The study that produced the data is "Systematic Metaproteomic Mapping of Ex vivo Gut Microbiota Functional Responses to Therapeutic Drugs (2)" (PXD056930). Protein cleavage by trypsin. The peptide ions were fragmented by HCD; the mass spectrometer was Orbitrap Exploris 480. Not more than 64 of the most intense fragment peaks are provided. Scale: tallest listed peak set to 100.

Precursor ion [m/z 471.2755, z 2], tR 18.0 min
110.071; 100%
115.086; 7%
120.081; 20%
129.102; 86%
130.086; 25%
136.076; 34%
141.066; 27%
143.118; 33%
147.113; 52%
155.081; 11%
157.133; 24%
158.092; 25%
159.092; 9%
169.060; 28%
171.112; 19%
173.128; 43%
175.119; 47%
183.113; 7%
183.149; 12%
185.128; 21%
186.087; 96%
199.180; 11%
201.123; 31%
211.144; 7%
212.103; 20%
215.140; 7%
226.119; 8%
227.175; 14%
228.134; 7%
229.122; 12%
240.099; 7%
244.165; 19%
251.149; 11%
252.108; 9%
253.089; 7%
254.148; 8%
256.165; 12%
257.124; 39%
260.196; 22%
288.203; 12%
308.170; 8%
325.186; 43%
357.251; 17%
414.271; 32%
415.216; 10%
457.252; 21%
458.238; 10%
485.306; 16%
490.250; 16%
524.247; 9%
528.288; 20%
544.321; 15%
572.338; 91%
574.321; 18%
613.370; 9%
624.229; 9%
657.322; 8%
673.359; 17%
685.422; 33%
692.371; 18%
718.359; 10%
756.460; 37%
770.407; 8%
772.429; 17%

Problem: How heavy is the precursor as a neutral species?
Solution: 940.536 Da, calculated as (m/z − 1.00728) × 2.

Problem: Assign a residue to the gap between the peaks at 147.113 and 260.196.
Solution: The residue mass of leucine or isoleucine (L/I) is 113.084, which matches the gap of 113.083.

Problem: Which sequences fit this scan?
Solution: ANAISAGPIK 0.99

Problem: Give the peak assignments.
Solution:
147.113  y1
260.196  y2
357.251  y3
414.271  y4
485.306  y5
572.338  y6
685.422  y7
756.460  y8
186.087  b2
257.124  b3
129.102  y1-H2O
130.086  y1-NH3
169.060  b2-NH3
240.099  b3-NH3
158.092  a2
226.119  int(AGP)

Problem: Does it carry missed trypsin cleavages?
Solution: No site was missed.

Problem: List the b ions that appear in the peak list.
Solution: b2 and b3.

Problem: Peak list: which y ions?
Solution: y1, y2, y3, y4, y5, y6, y7 and y8.

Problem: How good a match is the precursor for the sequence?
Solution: Computed m/z 471.2744, giving +2.4 ppm error.